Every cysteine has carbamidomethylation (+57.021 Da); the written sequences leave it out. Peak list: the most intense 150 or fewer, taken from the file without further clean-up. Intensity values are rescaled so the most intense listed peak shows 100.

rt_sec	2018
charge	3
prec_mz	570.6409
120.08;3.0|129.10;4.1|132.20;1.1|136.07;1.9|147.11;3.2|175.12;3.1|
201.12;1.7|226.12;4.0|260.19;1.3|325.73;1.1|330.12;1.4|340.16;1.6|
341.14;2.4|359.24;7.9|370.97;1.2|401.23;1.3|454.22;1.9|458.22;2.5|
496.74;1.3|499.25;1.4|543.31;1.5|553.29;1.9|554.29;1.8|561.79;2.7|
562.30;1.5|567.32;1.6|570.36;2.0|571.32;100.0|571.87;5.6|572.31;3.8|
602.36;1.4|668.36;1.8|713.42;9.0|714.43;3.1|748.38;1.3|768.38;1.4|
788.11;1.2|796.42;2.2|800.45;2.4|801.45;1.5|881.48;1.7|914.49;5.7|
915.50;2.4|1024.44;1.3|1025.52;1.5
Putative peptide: KDVDLPQNSPNELLK (very high, 98%)
Modifications: none | Matched intensity: 27% | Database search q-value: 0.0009 | Source protein: Probable geranylgeranyl transferase type-2 subunit beta (ggtb-1, P41992) | Observed mass: 1708.901 Da
Annotated peaks: y1-H2O = 129.10, y1 = 147.11, b2-H2O = 226.12, y2 = 260.19, int PQN = 340.16, int PNE = 341.14, int DLPQ = 454.22, b4 = 458.22, b9++ = 499.25, b5-H2O = 553.29, y10-NH3++ = 561.79, b6 = 668.36, y6 = 713.42, y6 iso1 = 714.43, b7 = 796.42, y7 = 800.45, y7 iso1 = 801.45, y8 = 914.49, y8 iso1 = 915.50, y9-NH3 = 1025.52

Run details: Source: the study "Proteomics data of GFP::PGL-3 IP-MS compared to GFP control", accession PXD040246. The sample originates from Caenorhabditis elegans. Experimental condition: material: embryos; treatment: heat stress (26 °C); extract: GFP-Trap immunoprecipitation. enzyme=trypsin. Fragment spectra were generated by HCD and measured on Orbitrap Exploris 480.